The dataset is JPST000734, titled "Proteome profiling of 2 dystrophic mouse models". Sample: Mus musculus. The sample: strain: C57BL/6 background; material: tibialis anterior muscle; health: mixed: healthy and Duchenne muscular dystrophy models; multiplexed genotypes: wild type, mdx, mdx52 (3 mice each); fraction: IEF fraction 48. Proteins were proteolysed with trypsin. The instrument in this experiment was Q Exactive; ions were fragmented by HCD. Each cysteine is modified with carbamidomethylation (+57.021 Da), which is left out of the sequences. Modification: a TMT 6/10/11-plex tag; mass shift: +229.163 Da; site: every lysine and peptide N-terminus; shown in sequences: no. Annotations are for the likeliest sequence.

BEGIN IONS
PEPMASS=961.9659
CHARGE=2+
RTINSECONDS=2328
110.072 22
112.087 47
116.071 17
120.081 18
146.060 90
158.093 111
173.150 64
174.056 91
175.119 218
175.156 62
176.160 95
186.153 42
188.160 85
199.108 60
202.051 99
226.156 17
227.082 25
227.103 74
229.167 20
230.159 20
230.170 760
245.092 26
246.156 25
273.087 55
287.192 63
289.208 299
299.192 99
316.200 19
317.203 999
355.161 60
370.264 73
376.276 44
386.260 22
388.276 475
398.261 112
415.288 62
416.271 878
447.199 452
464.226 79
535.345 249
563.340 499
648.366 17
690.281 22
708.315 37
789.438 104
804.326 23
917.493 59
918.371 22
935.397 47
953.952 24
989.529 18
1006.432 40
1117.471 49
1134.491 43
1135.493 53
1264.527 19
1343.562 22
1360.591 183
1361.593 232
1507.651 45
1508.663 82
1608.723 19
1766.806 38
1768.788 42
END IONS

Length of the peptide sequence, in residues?
Length: 14 residues.

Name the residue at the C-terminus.
Arginine (R).

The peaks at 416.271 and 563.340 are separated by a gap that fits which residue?
The gap amounts to 147.069; the matching residue is phenylalanine (F) at residue mass 147.068.

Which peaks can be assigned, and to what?
y(1) +R = 175.119 | y(2) +A = 246.156 | y(3) +W[Dioxidation] = 464.226 | y(7) = 935.397 | y(8) +A = 1006.432 | y(9) +Q = 1134.491 | y(11) +PE = 1360.591 | y(12) +F = 1507.651 | b(1) +S = 317.203 | b(2) +V = 416.271 | b(3) +F = 563.340 | b(5) +PE = 789.438 | b(6) +Q = 917.493 | y(1)-NH3 = 158.093 | y(3)-NH3 = 447.199 | y(5)-NH3 = 690.281 | y(6)-NH3 = 804.326 | y(7)-NH3 = 918.371 | y(9)-NH3 = 1117.471 | y(11)-NH3 = 1343.562 | b(2)-H2O = 398.261 | a(1) = 289.208 | a(2) = 388.276 | a(3) = 535.345 | PE-CO internal = 199.108 | PE internal = 227.103 | PEQ internal = 355.161 | immonium R-NH3 = 112.087 | immonium F = 120.081 | cleaved tag = 230.170 | y(9) 13C = 1135.493 | y(11) 13C = 1361.593

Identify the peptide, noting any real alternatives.
SVFPEQANNNEW[Dioxidation]AR
Conf.: strong, 90%

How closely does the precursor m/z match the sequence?
The calculated value is m/z 961.9633, and the resulting error is +2.7 ppm.

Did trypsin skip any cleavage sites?
There are none.

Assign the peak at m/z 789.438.
m/z 789.438 = b(5); the first 5 residues (SVFPE), charge 1+.

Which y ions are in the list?
y1, y2, y3, y7, y8, y9, y11 and y12.